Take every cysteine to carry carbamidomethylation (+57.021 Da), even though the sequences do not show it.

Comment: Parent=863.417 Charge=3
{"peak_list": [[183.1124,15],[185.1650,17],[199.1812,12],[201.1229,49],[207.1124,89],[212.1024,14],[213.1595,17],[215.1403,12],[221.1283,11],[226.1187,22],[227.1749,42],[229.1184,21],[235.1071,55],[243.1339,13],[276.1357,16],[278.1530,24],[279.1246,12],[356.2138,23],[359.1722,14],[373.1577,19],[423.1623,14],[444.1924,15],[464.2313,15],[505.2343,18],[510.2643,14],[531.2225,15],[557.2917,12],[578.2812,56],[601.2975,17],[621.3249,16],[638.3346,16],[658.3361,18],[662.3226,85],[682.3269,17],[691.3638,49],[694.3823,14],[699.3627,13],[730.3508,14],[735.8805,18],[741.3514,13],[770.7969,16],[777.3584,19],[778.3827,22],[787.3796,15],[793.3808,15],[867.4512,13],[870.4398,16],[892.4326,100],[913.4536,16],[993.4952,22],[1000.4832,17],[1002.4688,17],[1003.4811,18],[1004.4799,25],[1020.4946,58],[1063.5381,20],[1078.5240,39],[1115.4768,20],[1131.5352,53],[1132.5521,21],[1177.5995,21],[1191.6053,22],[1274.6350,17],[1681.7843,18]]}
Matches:
1. YASDLDKVEGLTFQQNSLNWMK as its M+1 isotope, 50%
2. YASDLDKVEGLTFQ(deam)QNSLNWMK, 35%
The 1 Da shift has two readings: isotope or deamidation.
Species: Homo sapiens
Neutral mass: 2587.229 Da (M+1 peak)
Peaks accounted for under the best match: 183.1124 int. SL-H2O, 201.1229 int. SL, 207.1124 a2, 215.1403 int. LT, 229.1184 int. DL, 235.1071 b2, 276.1357 int. FQ, 278.1530 y2, 464.2313 y3, 578.2812 y4, 691.3638 y5, 778.3827 y6, 793.3808 b7, 892.4326 b8, 1002.4688 y8-H2O, 1003.4811 b9-H2O, 1004.4799 b9-H2O iso1, 1020.4946 y8, 1078.5240 b10, 1131.5352 y9-NH3, 1191.6053 b11, 1274.6350 b12-H2O

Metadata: The specimen is from Homo sapiens. The sample: material: colon mucosa biopsy; clinical group: rheumatoid arthritis, gastrointestinal healthy; method: label-free LC-MS/MS, Q Exactive Plus, positive DDA. The technique used to fragment the peptides was HCD.